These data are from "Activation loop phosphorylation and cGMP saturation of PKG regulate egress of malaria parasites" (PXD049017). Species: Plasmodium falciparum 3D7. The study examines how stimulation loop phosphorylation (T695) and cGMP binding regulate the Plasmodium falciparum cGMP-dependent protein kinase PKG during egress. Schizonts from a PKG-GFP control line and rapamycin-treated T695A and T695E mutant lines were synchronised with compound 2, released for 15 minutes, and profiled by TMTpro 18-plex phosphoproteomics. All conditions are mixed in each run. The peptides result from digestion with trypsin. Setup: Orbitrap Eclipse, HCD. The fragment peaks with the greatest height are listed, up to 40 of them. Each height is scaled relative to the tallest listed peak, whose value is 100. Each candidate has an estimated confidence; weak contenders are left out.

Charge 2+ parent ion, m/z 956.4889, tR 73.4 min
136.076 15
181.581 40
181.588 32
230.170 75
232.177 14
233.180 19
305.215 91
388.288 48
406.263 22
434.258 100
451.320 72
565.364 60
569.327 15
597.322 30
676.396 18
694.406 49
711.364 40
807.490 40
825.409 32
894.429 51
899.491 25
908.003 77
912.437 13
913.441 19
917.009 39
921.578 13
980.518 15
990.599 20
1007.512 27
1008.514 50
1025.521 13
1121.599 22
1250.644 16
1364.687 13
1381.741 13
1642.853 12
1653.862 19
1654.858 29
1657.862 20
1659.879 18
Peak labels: 136.076 = immonium Y, 305.215 = intact tag, 406.263 = a1, 434.258 = b1, 451.320 = y1, 565.364 = y2, 569.327 = a2, 597.322 = b2, 676.396 = y3-H2O, 694.406 = y3, 711.364 = b3, 807.490 = y4, 825.409 = b4, 894.429 = b5-H3PO4, 1007.512 = b6-H3PO4
What it could be:
1) (+304.21)-EYNNS(+79.97)IIENK(+304.21) 0.99
Elemental formula: C68[13C]14H133N16[15N]4O29P; Precursor mass error: -0.2 ppm; From protein: WD repeat-containing protein, putative (PF3D7_1410300, Q8ILZ2); Taxon: Plasmodium falciparum; Observed mass: 1910.963 Da; Residues the ladder does not order: S5-I6